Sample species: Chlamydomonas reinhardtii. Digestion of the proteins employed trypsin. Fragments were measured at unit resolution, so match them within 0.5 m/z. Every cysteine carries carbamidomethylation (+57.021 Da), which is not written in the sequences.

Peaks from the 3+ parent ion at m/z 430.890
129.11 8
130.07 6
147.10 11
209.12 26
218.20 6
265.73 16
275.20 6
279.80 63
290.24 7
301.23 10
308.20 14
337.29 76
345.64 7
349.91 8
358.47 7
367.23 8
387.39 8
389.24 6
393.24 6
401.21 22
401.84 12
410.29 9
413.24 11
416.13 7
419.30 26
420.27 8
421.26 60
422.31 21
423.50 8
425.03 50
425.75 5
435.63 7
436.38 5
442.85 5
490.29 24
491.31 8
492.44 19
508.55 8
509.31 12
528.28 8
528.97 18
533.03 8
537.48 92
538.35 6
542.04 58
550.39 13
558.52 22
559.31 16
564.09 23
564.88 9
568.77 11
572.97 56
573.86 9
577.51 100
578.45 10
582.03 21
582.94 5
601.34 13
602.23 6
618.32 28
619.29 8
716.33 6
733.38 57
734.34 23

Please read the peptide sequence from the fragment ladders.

Neutral mass 1289.648 Da (precursor m/z 430.890, 3+).

With water plus a proton (19.018) as the starting point, the y ladder from the C-terminus reads:
y1 147.10: +128.08 = K/Q
y2 218.20: +71.10 = A
y3 275.20: +57.00 = G
y4 389.24: +114.04 = N
y5 490.29: +101.05 = T
y6 618.32: +128.03 = K/Q
y7 733.38: +115.06 = D
Remainder from the last y ion to MH+: 557.28 = residues left unassigned

b ladder from the N-terminus, baseline proton = 1.007:
b2 209.12: +208.11 = a gap that could be A + H
b3 308.20: +99.08 = V
b4 421.26: +113.06 = L/I

Given the precursor mass, the b ion at 421.26 and the y ion at 733.38 break bonds that are 137.02 apart: H

These singly charged ions give only part of the sequence: {208.11}VLHD(K/Q)TNGA(K/Q). Leu and Ile weigh the same, so both are written L.

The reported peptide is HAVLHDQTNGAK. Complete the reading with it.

- HA: calculated 208.096, observed 208.11
Total: 1289.648 Da calculated, 1289.648 Da from the precursor.

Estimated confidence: high, 99%
Assigned peaks: 129.11 = y1-H2O, 147.10 = y1, 209.12 = b2, 218.20 = y2, 275.20 = y3, 279.80 = b5++, 290.24 = b3-H2O, 308.20 = b3, 337.29 = b6++, 367.23 = y7++, 389.24 = y4, 401.21 = b7++, 421.26 = b4, 422.31 = b4 13C, 425.03 = p-H2O+++, 435.63 = y8++, 442.85 = b8-H2O++, 490.29 = y5, 491.31 = y5 13C, 492.44 = y9++, 528.28 = b10-H2O++, 537.48 = b10++, 542.04 = y10++, 572.97 = b11++, 577.51 = y11++, 601.34 = y6-NH3, 602.23 = y6-NH3 13C, 618.32 = y6, 619.29 = y6 13C, 716.33 = y7-NH3, 733.38 = y7, 734.34 = y7 13C